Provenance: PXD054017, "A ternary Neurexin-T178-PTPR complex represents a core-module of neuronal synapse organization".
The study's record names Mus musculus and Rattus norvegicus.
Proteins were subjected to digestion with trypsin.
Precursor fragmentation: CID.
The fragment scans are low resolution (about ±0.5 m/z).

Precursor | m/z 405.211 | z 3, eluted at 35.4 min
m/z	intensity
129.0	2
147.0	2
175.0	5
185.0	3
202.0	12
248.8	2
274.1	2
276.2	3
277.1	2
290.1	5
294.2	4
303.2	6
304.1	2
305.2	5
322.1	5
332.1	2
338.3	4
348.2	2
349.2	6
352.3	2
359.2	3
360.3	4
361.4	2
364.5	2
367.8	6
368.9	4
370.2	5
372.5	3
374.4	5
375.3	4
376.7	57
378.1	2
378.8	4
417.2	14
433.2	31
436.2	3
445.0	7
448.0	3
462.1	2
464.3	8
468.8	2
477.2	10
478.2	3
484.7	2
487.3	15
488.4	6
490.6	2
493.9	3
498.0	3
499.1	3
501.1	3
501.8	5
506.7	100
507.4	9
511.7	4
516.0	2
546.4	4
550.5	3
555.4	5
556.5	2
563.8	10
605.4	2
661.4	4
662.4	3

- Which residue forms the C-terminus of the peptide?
  It is lysine (K).

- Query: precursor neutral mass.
  1212.611 Da, where the mass equals 3 times (m/z − 1.00728).

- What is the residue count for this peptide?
  It contains 11 residues.

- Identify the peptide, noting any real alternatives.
  SNFLFKGDGTK
Estimated probability: 0.99
Alternatives: none close

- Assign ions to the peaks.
  m/z 202.0: b2
m/z 349.2: b3
m/z 376.7: y7++
m/z 433.2: y8++
m/z 477.2: y5
m/z 478.2: y5 iso1
m/z 506.7: y9++
m/z 563.8: y10++
m/z 605.4: y6

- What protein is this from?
  E3 ubiquitin-protein ligase MYCBP2 (Mycbp2, Q7TPH6, Mus musculus), residues 3076 to 3086.

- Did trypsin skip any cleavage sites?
  It contains 1, located after K6.

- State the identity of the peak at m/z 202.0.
  At m/z 202.0: b2, corresponding to the first 2 residues (SN), charge 1+.